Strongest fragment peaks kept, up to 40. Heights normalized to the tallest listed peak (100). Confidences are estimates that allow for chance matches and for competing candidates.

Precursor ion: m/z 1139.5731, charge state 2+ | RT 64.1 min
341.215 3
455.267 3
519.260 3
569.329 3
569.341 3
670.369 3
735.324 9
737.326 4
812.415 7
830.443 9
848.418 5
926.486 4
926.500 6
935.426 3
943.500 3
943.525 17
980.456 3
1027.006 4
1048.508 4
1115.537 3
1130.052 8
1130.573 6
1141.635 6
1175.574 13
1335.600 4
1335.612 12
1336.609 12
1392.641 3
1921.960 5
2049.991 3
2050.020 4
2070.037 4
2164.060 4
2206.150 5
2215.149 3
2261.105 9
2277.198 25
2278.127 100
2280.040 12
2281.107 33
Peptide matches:
1) LNLLDFNIC[+57.0215]PVMITDDTQR, probability 0.90
Modifications: carbamidomethylation on C9
Bonds covered: 8 of 18
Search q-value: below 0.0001
Source protein: N5-carboxyaminoimidazole ribonucleotide synthase (purK, A0A3M7LAE3)
Position in protein: 201-219
Taxon: Chryseobacterium nematophagum
Order taken from the database: L1-L3, L4-D5, F6-N7, P10-M12, T14-D15, D16-R19
Labelled peaks: 341.215 = b3 | 519.260 = y4 | 569.329 = b5 | 735.324 = y6 | 812.415 = b7-H2O | 830.443 = b7 | 848.418 = y7 | 926.500 = b8-NH3 | 943.525 = b8 | 1130.573 = parent-H2O^2 | 1175.574 = y10 | 1335.600 = y11 | 2278.127 = parent

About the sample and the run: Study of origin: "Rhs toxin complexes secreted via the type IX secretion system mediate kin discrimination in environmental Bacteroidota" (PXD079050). The specimen is from Chryseobacterium nematophagum. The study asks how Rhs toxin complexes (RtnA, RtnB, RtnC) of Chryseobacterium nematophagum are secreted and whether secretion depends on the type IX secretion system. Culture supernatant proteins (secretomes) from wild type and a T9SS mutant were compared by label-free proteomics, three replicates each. The sample: material: culture supernatant (secreted proteins); time: overnight culture; extract: TCA precipitation. The protein sample was treated with trypsin for digestion. The measurements were made on timsTOF HT.